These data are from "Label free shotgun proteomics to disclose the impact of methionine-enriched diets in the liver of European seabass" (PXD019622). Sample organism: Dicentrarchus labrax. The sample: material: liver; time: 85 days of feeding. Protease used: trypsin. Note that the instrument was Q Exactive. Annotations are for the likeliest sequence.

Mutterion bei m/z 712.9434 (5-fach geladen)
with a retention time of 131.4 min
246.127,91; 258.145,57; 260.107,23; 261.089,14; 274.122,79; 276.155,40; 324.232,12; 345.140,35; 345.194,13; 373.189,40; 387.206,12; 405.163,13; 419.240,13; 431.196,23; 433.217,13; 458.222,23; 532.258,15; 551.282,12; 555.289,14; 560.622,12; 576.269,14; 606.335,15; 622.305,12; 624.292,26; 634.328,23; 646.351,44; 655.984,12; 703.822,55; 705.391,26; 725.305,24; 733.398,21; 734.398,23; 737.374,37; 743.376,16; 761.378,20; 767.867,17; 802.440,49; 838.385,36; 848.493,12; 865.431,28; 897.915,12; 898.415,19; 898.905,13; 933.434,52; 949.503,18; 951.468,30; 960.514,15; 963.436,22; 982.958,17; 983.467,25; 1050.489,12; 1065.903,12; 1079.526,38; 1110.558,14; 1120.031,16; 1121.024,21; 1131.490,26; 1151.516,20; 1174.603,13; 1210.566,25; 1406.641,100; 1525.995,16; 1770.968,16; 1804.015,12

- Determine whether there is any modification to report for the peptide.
  Yes, report carbamidomethylation on C12.

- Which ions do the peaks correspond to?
  * 276.155 = y2
* 646.351 = y5
* 761.378 = y6
* 963.436 = y8
* 1151.516 = y10
* 576.269 = y10 2+
* 1406.641 = y13
* 703.822 = y13 2+
* 767.867 = y14 2+
* 897.915 = y16 2+
* 933.434 = y17 2+
* 982.958 = y18 2+
* 725.305 = b6
* 838.385 = b7
* 951.468 = b8
* 1079.526 = b9
* 1210.566 = b10
* 258.145 = y2-H2O
* 743.376 = y6-H2O
* 246.127 = LC[Carbamidomethyl]-CO internal
* 260.107 = MQ internal
* 261.089 = ME internal
* 274.122 = LC[Carbamidomethyl] internal
* 373.189 = LQM internal
* 387.206 = LC[Carbamidomethyl]L internal
* 405.163 = MLC[Carbamidomethyl] internal
* 431.196 = VAME internal
* 898.415 = y16 2+ isotope
* 983.467 = y18 2+ isotope

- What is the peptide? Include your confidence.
  DVMQNHLLQMLC[Carbamidomethyl]LVAMEKPASTSSDDVRDEK
Conf.: high, 99%
Competing matches: nothing close

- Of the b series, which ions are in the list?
  b6, b7, b8, b9 and b10.

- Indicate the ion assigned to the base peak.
  m/z 1406.641 is y13: the last 13 residues (PASTSSDDVRDEK), charge 1+.

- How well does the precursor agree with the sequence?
  The theoretical m/z is 712.9429, which gives an error of +0.8 ppm.

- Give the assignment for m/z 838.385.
  m/z 838.385 represents b7, namely the first 7 residues (DVMQNHL), charge 1+.